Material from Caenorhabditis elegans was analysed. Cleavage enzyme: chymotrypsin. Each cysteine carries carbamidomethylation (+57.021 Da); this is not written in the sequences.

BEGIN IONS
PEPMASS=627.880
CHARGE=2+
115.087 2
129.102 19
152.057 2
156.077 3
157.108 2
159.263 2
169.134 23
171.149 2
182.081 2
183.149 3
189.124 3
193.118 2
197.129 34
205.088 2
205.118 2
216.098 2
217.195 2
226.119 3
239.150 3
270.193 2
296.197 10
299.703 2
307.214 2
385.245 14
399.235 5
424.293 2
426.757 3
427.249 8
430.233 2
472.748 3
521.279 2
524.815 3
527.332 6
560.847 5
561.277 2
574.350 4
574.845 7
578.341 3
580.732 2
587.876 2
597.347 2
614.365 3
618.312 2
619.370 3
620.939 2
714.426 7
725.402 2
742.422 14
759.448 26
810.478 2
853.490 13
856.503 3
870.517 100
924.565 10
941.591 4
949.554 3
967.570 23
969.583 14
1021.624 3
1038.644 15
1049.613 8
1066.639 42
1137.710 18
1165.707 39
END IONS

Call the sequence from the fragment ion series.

Neutral mass 1253.745 Da (precursor m/z 627.880, 2+).

Starting from a proton (1.007), the b series reads from the N-terminus:
b2 270.193: +269.186 = a gap that may be L/I + R (this step gives no order)
b3 399.235: +129.042 = E
b4 527.332: +128.097 = K
b5 614.365: +87.033 = S
b6 742.422: +128.057 = Q
b7 870.517: +128.095 = K
b8 967.570: +97.053 = P
b9 1066.639: +99.069 = V
b10 1165.707: +99.068 = V
Whole peptide (MH+, less water) minus the last b ion: 71.04 = A

Sequence with mass gaps: [269.186 Da]EKSQKPVVA.

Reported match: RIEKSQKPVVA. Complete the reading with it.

269.186: RI, 269.185 by calculation
Calculated mass 1253.746 Da; observed 1253.745 Da.

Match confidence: 99%
Explained peaks: b7 870.517; b9 1066.639; b10 1165.707; internal-PV 197.129; b8 967.570; internal-PV-CO 169.134; a10 1137.710; a9 1038.644; b6 742.422; y4 385.245; b7-NH3 853.490; internal-PVV 296.197; b7-NH3++ 427.249; b9-NH3 1049.613; b10-NH3++ 574.845; a6 714.426; b4 527.332; b3 399.235; b10-H2O++ 574.350; p-NH3++ 619.370; b8-H2O 949.554; b7-H2O++ 426.757; b5 614.365; b9-H2O++ 524.815; y2 189.124; b6-NH3 725.402; internal-SQ 216.098; internal-KPVV 424.293; b2 270.193